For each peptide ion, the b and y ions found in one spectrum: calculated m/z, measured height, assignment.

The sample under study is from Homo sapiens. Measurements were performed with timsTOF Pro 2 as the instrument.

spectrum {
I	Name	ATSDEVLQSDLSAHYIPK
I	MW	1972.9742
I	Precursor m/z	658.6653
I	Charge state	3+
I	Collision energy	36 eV
mass | intensity | Annotation
---: | ---: | ---:
244.17 | 32 | y2
520.31 | 44 | y4
565.80 | 100 | y10++
603.26 | 31 | b6
629.82 | 51 | y11++
657.37 | 37 | y5
686.37 | 71 | y12++
728.41 | 18 | y6
735.90 | 31 | y13++
800.42 | 36 | y14++
815.44 | 69 | y7
901.45 | 20 | y16++
914.44 | 24 | b17++
928.53 | 21 | y8
1043.55 | 41 | y9
1130.58 | 24 | y10
1159.55 | 24 | b11
1258.64 | 23 | y11
1371.73 | 4 | y12
}

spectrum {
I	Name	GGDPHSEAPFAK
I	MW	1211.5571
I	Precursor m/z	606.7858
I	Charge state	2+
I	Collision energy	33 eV
mass | intensity | Annotation
---: | ---: | ---:
365.22 | 56 | y3
462.27 | 100 | y4
464.19 | 13 | b5
749.38 | 73 | y7
751.30 | 28 | b8
995.42 | 67 | b10
1066.46 | 68 | b11
}

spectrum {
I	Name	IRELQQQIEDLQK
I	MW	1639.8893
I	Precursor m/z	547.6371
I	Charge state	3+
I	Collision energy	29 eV
mass | intensity | Annotation
---: | ---: | ---:
275.17 | 26 | y2
384.72 | 44 | b6++
388.26 | 28 | y3
399.24 | 33 | b3
448.75 | 100 | b7++
503.28 | 23 | y4
505.29 | 42 | b8++
512.32 | 34 | b4
632.33 | 68 | y5
640.38 | 96 | b5
745.41 | 64 | y6
747.90 | 40 | b12++
768.44 | 30 | b6
873.47 | 42 | y7
896.49 | 29 | b7
1001.53 | 41 | y8
1009.58 | 18 | b8
1253.65 | 17 | b10
}

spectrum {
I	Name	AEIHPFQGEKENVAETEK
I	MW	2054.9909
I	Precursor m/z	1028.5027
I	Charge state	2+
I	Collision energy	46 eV
mass | intensity | Annotation
---: | ---: | ---:
451.23 | 52 | b4
506.25 | 100 | y4
577.28 | 45 | y5
676.35 | 72 | y6
790.39 | 92 | y7
1176.57 | 48 | y10
1233.60 | 67 | y11
1679.80 | 59 | b15
}

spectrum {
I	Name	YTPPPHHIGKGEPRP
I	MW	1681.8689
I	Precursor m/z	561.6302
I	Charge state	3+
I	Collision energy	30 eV
mass | intensity | Annotation
---: | ---: | ---:
265.12 | 43 | b2
369.22 | 74 | y3
472.24 | 100 | b8++
498.27 | 32 | y4
555.29 | 13 | y5
556.28 | 37 | b5
564.31 | 39 | y10++
612.83 | 40 | y11++
661.36 | 95 | y12++
683.38 | 63 | y6
706.36 | 38 | b13++
709.89 | 49 | y13++
740.40 | 29 | y7
853.49 | 28 | y8
990.55 | 38 | y9
1224.66 | 20 | y11
}

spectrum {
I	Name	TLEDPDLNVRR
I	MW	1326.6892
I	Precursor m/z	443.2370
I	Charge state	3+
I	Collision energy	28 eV
mass | intensity | Annotation
---: | ---: | ---:
329.21 | 27 | y5++
386.72 | 41 | y6++
435.25 | 100 | y7++
459.21 | 18 | b4
492.76 | 2 | y8++
544.33 | 16 | y4
557.29 | 43 | y9++
613.83 | 12 | y10++
657.42 | 10 | y5
772.44 | 13 | y6
869.50 | 12 | y7
984.52 | 4 | y8
}

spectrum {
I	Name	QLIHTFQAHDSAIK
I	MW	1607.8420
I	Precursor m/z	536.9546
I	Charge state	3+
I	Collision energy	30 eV
mass | intensity | Annotation
---: | ---: | ---:
242.15 | 58 | b2
335.68 | 67 | y6++
355.23 | 68 | b3
418.27 | 68 | y4
533.29 | 84 | y5
559.29 | 59 | y10++
593.34 | 49 | b5
627.81 | 88 | y11++
639.81 | 100 | b11++
670.35 | 64 | y6
675.33 | 50 | b12++
684.36 | 61 | y12++
731.88 | 64 | b13++
740.41 | 19 | b6
740.90 | 92 | y13++
741.39 | 77 | y7
869.45 | 47 | y8
939.50 | 47 | b8
1016.52 | 9 | y9
1117.56 | 31 | y10
}